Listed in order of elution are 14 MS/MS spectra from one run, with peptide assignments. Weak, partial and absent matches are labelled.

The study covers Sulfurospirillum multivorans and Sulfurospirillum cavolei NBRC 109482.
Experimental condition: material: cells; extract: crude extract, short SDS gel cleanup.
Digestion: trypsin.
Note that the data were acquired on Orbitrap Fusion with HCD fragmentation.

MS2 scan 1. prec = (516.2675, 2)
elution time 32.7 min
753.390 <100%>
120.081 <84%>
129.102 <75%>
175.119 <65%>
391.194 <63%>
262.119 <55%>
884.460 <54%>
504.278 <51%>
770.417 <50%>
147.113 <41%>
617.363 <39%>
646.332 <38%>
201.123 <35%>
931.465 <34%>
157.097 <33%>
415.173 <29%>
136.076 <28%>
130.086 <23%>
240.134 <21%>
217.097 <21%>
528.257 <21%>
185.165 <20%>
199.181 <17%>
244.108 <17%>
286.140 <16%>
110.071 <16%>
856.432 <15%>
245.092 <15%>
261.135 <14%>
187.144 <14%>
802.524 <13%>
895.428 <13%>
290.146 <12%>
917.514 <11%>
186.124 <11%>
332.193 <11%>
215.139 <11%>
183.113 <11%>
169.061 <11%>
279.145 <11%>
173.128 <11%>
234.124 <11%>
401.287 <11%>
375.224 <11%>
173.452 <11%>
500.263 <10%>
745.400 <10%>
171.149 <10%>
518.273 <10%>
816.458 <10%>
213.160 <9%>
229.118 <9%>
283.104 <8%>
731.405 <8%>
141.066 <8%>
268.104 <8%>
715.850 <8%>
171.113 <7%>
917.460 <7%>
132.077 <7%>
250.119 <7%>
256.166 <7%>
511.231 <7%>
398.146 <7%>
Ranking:
1) FNH[Oxidation]IITDR: 90%
Matched intensity: 52%
Bonds covered: 7 of 7
Fragment ions:
110.07,H immonium
120.08,F immonium
175.12,y1
187.14,internal IT-CO
215.14,internal IT
234.12,a2
244.11,b2-H2O
245.09,b2-NH3
262.12,b2
268.10,internal NH[Oxidation]
290.15,y2
391.19,y3
398.15,b3-NH3
415.17,b3
500.26,a4
504.28,y4
511.23,b4-NH3
528.26,b4
617.36,y5
753.39,y6-NH3
770.42,y6
884.46,y7

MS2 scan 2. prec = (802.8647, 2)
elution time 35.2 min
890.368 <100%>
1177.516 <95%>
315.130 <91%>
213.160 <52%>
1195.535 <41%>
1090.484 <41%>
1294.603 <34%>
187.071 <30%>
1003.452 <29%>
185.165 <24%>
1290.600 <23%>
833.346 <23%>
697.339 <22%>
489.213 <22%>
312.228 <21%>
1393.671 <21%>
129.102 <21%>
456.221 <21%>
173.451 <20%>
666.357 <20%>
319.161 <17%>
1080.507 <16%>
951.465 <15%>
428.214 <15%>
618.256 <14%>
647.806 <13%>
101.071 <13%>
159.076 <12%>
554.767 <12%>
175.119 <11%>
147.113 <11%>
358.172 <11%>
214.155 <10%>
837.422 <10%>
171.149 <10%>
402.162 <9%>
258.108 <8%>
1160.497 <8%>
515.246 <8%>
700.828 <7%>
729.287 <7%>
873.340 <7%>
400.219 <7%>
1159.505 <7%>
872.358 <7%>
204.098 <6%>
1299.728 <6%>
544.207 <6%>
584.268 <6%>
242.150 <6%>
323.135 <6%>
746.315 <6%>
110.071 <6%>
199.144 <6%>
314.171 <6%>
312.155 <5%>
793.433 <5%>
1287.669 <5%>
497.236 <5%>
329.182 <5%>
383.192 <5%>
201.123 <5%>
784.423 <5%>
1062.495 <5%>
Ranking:
1) GEQISSIGSQEMN[Ammonia-loss]NK: 35%
2) GEQISSIGSQEMNN[Ammonia-loss]K: 35%
Fragment ions (first sequence):
101.07,Q immonium
129.10,y1-H2O
147.11,y1
159.08,a2
187.07,b2
201.12,internal IS
214.16,internal QI-CO
242.15,internal QI
258.11,internal EQ
315.13,b3
329.18,internal QIS
358.17,y3
400.22,a4
402.16,internal GSQE
428.21,b4
489.21,y4
497.24,b5-H2O
515.25,b5
584.27,b6-H2O
618.26,y5
700.83,y13-H2O++
729.29,y6-NH3
746.32,y6
833.35,y7
872.36,y8-H2O
873.34,y8-NH3
890.37,y8
1003.45,y9
1090.48,y10
1159.51,y11-H2O
1160.50,y11-NH3
1177.52,y11
1290.60,y12

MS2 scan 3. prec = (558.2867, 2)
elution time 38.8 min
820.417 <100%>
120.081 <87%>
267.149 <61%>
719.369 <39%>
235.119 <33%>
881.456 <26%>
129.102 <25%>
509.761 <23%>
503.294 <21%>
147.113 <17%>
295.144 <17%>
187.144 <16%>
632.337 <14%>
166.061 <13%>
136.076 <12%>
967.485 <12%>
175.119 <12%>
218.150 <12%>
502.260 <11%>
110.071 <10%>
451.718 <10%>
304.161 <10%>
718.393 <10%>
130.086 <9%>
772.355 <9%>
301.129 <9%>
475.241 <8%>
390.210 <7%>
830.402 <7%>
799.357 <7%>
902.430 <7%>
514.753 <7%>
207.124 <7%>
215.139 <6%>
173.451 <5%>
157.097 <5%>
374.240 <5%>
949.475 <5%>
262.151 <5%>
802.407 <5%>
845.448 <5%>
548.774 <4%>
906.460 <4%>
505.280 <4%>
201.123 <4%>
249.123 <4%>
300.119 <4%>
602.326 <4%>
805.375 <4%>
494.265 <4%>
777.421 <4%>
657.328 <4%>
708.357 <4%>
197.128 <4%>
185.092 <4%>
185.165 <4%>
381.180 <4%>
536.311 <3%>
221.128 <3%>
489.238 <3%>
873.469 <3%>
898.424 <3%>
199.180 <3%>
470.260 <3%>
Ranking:
1) PHYNVMGVAK: 99%
Matched intensity: 26%
Bonds covered: 8 of 9
Fragment ions:
110.07,H immonium
129.10,y1-H2O
130.09,y1-NH3
136.08,Y immonium
147.11,y1
201.12,y2-NH3
207.12,a2
218.15,y2
235.12,b2
374.24,y4
505.28,y5
509.76,y9++
718.39,y7
799.36,b7
881.46,y8
898.42,b8

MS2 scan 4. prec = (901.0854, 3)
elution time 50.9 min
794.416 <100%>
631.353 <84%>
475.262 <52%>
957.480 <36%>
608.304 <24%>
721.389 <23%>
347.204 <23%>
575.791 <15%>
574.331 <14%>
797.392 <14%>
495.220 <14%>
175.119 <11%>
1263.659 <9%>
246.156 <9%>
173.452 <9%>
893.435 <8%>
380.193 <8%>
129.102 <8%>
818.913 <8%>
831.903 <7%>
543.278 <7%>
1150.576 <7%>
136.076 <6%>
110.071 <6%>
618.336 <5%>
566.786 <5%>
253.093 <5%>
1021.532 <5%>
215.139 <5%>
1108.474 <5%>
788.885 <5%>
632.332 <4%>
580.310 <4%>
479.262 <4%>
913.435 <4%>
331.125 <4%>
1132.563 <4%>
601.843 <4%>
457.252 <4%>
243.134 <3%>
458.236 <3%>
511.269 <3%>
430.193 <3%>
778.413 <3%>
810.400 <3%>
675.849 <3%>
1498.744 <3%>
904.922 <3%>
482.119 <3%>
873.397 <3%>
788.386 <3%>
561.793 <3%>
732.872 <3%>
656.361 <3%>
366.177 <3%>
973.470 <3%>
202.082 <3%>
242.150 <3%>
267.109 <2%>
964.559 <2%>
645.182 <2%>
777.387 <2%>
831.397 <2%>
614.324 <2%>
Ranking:
1) IEHDLIGDKEISNEC[Trioxidation]YYGVQTAR: 90%
Matched intensity: 87%
Bonds covered: 21 of 22
Fragment ions:
110.07,H immonium
136.08,Y immonium
175.12,y1
202.08,internal SN
215.14,a2
243.13,b2
246.16,y2
253.09,internal HD
267.11,internal EH
331.13,internal SNE
347.20,y3
366.18,internal HDL
380.19,b3
430.19,internal GDKE
457.25,y4-H2O
458.24,y4-NH3
475.26,y4
479.26,internal HDLI
482.12,internal SNEC[Trioxidation]
495.22,b4
511.27,b9++
566.79,b10-H2O++
574.33,y5
575.79,b10++
580.31,a5
608.30,b5
614.32,y6-NH3
631.35,y6
632.33,b11++
675.85,b12++
721.39,b6
732.87,b13++
777.39,y7-NH3
778.41,b7
788.39,b14-H2O++
788.89,b14-NH3++
794.42,y7
797.39,b14++
893.44,b8
957.48,y8
1021.53,b9
1108.47,y9
1132.56,b10-H2O
1150.58,b10
1263.66,b11

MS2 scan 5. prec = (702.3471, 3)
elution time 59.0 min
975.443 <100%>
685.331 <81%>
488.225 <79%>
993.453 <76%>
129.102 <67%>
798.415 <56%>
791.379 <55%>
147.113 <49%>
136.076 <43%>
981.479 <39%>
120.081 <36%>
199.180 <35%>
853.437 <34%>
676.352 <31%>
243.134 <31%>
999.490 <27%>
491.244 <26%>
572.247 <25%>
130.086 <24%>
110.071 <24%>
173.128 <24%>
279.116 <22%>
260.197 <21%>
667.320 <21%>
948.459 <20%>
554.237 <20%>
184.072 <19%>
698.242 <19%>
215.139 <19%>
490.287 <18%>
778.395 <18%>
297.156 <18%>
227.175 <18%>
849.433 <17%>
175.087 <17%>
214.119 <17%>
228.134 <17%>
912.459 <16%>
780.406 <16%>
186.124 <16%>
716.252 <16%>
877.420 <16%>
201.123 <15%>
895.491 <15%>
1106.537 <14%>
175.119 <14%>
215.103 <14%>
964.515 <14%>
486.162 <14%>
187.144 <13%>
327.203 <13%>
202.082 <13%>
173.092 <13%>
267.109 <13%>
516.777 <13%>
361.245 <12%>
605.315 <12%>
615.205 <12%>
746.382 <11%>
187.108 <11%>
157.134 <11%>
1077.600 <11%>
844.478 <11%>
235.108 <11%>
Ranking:
1) EHGTFLLNSIW[Oxidation]DADETIK: 90%
Matched intensity: 70%
Bonds covered: 14 of 17
Fragment ions:
110.07,H immonium
120.08,F immonium
129.10,y1-H2O
130.09,y1-NH3
147.11,y1
173.13,internal SI-CO
184.07,internal NS-H2O
187.14,internal TI-CO
199.18,internal LL-CO
201.12,internal SI
202.08,internal NS
215.14,internal TI
227.18,internal LL
228.13,internal LN
260.20,y2
267.11,b2
361.25,y3
488.23,y8-H2O++
490.29,y4
491.24,b9-H2O++
554.24,b5-H2O
572.25,b5
605.32,y5
667.32,b6-H2O
676.35,y6
685.33,b6
780.41,b7-H2O
791.38,y7
798.42,b7
912.46,b8
975.44,y8-H2O
981.48,b9-H2O
993.45,y8
999.49,b9
1106.54,y9

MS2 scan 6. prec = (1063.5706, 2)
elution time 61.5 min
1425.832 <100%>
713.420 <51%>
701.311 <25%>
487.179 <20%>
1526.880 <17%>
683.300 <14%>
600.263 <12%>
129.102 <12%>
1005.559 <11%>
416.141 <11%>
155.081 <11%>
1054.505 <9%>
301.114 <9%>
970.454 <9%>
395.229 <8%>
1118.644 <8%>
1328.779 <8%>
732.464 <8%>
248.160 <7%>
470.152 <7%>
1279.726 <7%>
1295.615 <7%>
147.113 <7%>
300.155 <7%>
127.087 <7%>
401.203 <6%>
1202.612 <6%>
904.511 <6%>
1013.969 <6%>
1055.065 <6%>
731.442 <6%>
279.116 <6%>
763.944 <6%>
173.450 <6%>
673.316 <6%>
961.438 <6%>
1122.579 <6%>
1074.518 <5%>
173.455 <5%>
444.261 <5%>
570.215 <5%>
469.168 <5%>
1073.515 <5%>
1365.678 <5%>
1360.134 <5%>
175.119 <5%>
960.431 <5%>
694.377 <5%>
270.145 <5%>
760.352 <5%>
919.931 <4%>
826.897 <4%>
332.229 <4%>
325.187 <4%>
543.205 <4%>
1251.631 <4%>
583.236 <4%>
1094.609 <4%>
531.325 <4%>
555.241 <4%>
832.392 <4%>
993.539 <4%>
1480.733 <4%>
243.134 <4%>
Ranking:
1) N[Deamidated]GQDALTPPIITGDSSILGKK: 90%
2) NGQ[Deamidated]DALTPPIITGDSSILGKK: 5%
Matched intensity: 63%
Bonds covered: 12 of 20
Fragment ions (first sequence):
129.10,y1-H2O
147.11,y1
300.16,internal DAL
301.11,b3
332.23,y3
401.20,internal DALT
416.14,b4
469.17,b5-H2O
470.15,b5-NH3
487.18,b5
583.24,b6-NH3
600.26,b6
673.32,a7
683.30,b7-H2O
701.31,b7
713.42,y14++
732.46,y7
763.94,y15++
904.51,y9
1005.56,y10
1055.07,precursor-NH3++
1118.64,y11
1328.78,y13
1425.83,y14
1526.88,y15

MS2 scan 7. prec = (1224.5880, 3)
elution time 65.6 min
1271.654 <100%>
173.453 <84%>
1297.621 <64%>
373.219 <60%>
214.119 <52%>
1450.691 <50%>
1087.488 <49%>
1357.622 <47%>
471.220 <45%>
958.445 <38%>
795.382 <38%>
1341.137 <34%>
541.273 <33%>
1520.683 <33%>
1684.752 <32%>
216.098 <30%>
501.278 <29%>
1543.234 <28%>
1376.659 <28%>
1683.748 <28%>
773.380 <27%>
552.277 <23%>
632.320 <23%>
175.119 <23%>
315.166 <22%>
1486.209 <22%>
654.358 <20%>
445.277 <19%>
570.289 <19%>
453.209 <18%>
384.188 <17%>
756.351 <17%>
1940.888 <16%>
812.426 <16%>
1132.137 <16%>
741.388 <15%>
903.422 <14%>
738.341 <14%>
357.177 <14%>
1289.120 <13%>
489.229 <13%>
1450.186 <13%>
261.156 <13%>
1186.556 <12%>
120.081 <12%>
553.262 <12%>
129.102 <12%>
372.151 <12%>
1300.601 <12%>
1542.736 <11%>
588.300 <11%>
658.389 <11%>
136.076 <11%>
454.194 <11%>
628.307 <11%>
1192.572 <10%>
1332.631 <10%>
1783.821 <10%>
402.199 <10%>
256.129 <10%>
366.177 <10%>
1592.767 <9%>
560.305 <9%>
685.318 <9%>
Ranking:
1) VNTSSVNAFASPNSGK[Carbamidomethyl]IGTVYYGNVEYYMQPTR: 35%
Fragment ions:
120.08,F immonium
136.08,Y immonium
175.12,y1
214.12,b2
216.10,internal NT
256.13,internal ASP
315.17,b3
373.22,y3
384.19,b4-H2O
402.20,b4
471.22,b5-H2O
489.23,b5
501.28,y4
541.27,internal PNSGK[Carbamidomethyl]
560.31,a6
570.29,b6-H2O
588.30,b6
632.32,y5
654.36,internal PNSGK[Carbamidomethyl]I
685.32,b7-NH3
756.35,b8-NH3
773.38,b8
795.38,y6
903.42,b9-NH3
958.45,y7
1087.49,y8
1186.56,y9
1289.12,y22-NH3++
1297.62,y22++
1300.60,y10
1332.63,y23-NH3++
1341.14,y23++
1357.62,y11
1450.19,y25++
1520.68,y12
1542.74,y27++
1543.23,y27++ 13C
1683.75,y13
1684.75,y13 13C
1940.89,y16

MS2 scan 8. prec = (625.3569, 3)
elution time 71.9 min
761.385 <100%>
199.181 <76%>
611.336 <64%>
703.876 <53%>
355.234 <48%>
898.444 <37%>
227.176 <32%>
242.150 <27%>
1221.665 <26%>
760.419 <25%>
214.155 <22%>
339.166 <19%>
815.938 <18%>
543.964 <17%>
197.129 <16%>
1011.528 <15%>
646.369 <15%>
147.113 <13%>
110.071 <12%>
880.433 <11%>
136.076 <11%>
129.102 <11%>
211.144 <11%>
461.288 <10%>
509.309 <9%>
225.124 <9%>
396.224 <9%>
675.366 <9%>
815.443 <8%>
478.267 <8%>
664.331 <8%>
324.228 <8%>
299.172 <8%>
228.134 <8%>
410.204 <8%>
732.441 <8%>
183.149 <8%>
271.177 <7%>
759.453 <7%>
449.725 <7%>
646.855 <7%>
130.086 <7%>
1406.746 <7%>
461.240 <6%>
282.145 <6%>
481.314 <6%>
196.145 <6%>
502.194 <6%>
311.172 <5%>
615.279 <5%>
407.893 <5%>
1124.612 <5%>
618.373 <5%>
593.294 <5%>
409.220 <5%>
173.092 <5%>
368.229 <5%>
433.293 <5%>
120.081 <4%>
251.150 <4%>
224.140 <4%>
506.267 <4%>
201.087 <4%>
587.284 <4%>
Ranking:
1) IIQLGGAPLLHPADW[Dioxidation]LK: 90%
Matched intensity: 79%
Bonds covered: 14 of 16
Fragment ions:
110.07,H immonium
129.10,y1-H2O
130.09,y1-NH3
147.11,y1
183.15,internal PL-CO
199.18,a2
211.14,internal PL
214.16,internal IQ-CO
227.18,b2
228.13,internal LGG
242.15,internal IQ
251.15,internal LH
299.17,internal QLG
324.23,internal PLL
355.23,b3
449.73,y7++
461.24,y3-NH3
461.29,internal PLLH
478.27,y3
502.19,internal PADW[Dioxidation]
506.27,y8++
593.29,y4
611.34,y10++
615.28,internal PADW[Dioxidation]L
646.86,y11++
664.33,y5
675.37,y12++
703.88,y13++
732.44,b8-H2O
760.42,y14++
761.39,y6
815.44,y15-H2O++
815.94,y15-NH3++
880.43,y7-H2O
898.44,y7
1011.53,y8
1124.61,y9
1221.67,y10
1406.75,y13

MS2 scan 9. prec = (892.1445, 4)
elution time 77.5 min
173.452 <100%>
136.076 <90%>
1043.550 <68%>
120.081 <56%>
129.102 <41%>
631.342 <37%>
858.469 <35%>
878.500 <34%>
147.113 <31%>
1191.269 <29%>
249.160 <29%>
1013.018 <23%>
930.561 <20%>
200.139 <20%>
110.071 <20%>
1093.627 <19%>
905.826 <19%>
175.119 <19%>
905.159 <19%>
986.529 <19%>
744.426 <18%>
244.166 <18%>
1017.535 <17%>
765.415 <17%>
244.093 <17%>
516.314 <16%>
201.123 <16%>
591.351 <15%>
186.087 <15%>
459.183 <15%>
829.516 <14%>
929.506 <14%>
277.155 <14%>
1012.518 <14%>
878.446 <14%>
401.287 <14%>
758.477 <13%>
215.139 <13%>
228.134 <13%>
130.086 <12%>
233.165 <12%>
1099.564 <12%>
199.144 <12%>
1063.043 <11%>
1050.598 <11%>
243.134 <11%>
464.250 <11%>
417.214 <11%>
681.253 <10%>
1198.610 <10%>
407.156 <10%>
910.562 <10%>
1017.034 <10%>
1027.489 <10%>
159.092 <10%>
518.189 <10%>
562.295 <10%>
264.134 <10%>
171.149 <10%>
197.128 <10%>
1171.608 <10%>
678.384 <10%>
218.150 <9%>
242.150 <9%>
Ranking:
1) QYDQYGDSMFGGQNFHDFANAQGGANLDDILR with an M+1 precursor: 85%
Matched intensity: 37%
Bonds covered: 11 of 31
Fragment ions:
110.07,H immonium
120.08,F immonium
136.08,Y immonium
175.12,y1
186.09,internal GGA
264.13,a2
401.29,y3
407.16,b3
516.31,y4
518.19,b4-NH3
631.34,y5
681.25,b5-NH3
744.43,y6
858.47,y7
929.51,y8
986.53,y9
1043.55,y10
1171.61,y11

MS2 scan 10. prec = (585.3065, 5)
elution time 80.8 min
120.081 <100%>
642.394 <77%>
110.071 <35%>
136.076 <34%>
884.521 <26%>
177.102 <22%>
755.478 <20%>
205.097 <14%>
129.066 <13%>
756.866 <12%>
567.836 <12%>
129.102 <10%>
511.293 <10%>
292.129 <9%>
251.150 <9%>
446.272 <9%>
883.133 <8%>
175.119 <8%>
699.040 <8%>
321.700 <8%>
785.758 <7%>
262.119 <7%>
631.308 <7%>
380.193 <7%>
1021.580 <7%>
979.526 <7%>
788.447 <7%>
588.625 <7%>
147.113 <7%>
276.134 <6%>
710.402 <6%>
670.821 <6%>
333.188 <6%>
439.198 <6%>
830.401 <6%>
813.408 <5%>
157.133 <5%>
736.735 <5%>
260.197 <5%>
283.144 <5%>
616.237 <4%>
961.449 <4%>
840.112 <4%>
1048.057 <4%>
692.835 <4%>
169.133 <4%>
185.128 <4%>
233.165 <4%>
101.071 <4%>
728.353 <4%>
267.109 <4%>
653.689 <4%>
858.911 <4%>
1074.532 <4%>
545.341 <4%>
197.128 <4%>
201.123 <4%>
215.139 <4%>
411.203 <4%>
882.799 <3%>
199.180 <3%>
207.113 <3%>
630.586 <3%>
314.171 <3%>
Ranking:
1) AGFGAYFIHSTGHGVGLDIHELPVISAR with an M+1 precursor: 99%
Matched intensity: 80%
Bonds covered: 18 of 27
Fragment ions:
101.07,a2
110.07,H immonium
120.08,F immonium
129.07,b2
136.08,Y immonium
169.13,internal PV-CO
175.12,y1
177.10,internal GF-CO
197.13,internal PV
201.12,internal IS
205.10,internal GF
251.15,internal IH
262.12,internal GFG
267.11,internal HE
276.13,b3
292.13,internal GAY
321.70,y6++
333.19,y3
380.19,internal IHE
439.20,internal FGAY
446.27,y4
511.29,y9++
545.34,y5
567.84,y10++
642.39,y6
699.04,y20+++
710.40,y13++
736.74,y21+++
755.48,y7
785.76,y22+++
788.45,y15++
840.11,y23+++
882.80,y25+++
883.13,y25+++ 13C
884.52,y8
979.53,y19++
1021.58,y9
1048.06,y20++

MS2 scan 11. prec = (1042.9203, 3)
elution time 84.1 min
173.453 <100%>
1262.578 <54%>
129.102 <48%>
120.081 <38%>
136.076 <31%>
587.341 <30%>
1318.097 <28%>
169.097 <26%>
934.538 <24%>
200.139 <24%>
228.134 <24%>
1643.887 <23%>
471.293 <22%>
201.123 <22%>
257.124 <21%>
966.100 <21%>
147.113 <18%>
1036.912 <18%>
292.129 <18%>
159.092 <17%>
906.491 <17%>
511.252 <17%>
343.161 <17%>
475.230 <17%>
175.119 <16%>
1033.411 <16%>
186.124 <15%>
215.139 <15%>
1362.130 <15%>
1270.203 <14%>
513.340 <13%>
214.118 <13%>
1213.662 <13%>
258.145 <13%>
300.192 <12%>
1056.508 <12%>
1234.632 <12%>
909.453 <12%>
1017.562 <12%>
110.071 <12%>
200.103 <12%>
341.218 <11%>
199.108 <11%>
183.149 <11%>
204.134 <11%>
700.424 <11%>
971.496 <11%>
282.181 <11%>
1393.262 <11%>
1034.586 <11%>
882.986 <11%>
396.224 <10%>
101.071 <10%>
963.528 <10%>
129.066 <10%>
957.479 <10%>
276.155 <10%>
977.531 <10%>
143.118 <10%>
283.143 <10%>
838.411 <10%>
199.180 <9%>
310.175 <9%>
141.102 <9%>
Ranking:
1) NLLTGHDVLKPYIGDKIDTAFILPTIEK with an M+2 precursor: 90%
Matched intensity: 29%
Bonds covered: 9 of 27
Fragment ions:
110.07,H immonium
120.08,F immonium
129.10,y1-H2O
136.08,Y immonium
147.11,y1
200.14,a2
228.13,b2
258.15,y2-H2O
276.16,y2
341.22,b3
587.34,y5
700.42,y6
882.99,b16++
963.53,b9
1017.56,y18++
1643.89,y15-NH3

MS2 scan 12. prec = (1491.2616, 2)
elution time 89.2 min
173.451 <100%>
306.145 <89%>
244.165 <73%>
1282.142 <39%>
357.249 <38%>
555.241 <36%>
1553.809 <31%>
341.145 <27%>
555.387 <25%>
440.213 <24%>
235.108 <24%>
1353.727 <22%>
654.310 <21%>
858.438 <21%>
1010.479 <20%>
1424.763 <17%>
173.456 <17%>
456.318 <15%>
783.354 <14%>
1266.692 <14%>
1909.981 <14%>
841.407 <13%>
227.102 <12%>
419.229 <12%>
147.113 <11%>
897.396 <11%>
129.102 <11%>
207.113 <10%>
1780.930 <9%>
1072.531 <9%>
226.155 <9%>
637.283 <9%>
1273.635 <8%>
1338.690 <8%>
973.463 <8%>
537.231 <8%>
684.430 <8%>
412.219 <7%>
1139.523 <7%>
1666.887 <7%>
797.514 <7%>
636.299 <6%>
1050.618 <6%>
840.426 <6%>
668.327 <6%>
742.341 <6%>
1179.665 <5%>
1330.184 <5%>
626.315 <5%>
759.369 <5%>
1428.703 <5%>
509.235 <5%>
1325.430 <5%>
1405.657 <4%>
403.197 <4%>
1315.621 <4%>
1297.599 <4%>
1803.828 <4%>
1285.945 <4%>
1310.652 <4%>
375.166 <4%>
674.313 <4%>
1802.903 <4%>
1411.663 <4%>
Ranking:
1) SFALPENVDVENIEASSEN[Ammonia-loss]GVLEVVLPK: 70%
Fragment ions:
129.10,y1-H2O
147.11,y1
207.11,a2
226.16,y2-H2O
227.10,internal PE
235.11,b2
244.17,y2
306.15,b3
341.15,internal PEN
357.25,y3
419.23,b4
440.21,internal PENV
456.32,y4
555.24,internal PENVD
555.39,y5
654.31,internal PENVDV
684.43,y6
742.34,b7-NH3
759.37,b7
797.51,y7
840.43,b8-H2O
841.41,b8-NH3
858.44,b8
973.46,b9
1050.62,y10
1072.53,b10
1179.67,y11
1266.69,y12
1273.64,y24-NH3++
1282.14,y24++
1297.60,b12-H2O
1315.62,b12
1330.18,y25-NH3++
1338.69,y25++
1353.73,y13
1411.66,b13-NH3
1424.76,y14
1428.70,b13
1553.81,y15
1666.89,y16
1780.93,y17
1909.98,y18

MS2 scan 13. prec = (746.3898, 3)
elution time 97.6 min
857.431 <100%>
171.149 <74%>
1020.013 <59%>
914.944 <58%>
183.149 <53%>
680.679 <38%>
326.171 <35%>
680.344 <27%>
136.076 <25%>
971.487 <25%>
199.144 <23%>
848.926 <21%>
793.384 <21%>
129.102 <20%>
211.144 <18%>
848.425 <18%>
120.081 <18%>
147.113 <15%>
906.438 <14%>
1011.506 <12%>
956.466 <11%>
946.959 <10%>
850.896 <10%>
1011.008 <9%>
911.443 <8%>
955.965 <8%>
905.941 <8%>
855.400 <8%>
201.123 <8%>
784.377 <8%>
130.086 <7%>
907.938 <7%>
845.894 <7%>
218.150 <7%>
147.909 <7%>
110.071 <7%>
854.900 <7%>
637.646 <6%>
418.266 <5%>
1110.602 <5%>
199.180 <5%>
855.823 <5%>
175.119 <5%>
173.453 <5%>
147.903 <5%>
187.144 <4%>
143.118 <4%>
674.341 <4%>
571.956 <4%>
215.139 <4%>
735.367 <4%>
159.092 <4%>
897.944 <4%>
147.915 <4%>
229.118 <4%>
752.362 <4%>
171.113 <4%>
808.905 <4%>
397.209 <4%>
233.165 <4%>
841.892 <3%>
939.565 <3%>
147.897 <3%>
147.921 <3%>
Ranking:
1) VVPIDPLAYAWSENLLSIAK, carrying a calcium ion in place of two protons (+37.947 Da) at an undetermined site: 40%
Fragment ions:
129.10,y1-H2O
130.09,y1-NH3
136.08,Y immonium
147.11,y1
159.09,W immonium
171.15,a2
183.15,internal PI-CO
199.14,b2
201.12,y2-NH3
211.14,internal PI
218.15,y2
229.12,internal ID
326.17,internal PID
397.21,internal DPLA
418.27,y4
680.34,y18+++
680.68,y18+++ 13C
752.36,y13++
808.91,y14++
848.43,y15-H2O++
848.93,y15-H2O++ 13C
857.43,y15++
905.94,y16-H2O++
906.44,y16-NH3++
914.94,y16++
971.49,y17++
1011.01,y18-H2O++
1011.51,y18-NH3++
1020.01,y18++

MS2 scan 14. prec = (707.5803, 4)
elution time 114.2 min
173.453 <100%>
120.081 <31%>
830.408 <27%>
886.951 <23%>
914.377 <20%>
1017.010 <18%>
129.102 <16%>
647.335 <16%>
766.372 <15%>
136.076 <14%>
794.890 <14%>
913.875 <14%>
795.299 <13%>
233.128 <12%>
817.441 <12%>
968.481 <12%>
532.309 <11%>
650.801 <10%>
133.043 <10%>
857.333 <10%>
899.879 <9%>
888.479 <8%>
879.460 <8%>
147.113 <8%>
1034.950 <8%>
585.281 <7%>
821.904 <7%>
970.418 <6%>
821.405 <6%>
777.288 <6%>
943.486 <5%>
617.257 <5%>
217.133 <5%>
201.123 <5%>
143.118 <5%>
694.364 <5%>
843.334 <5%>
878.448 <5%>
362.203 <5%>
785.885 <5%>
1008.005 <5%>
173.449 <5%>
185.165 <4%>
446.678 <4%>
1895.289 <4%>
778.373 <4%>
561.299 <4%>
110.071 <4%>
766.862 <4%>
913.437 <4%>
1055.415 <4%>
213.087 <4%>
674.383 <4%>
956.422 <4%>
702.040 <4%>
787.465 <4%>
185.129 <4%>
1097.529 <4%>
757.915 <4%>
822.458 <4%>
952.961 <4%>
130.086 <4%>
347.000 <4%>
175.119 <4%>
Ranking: unknown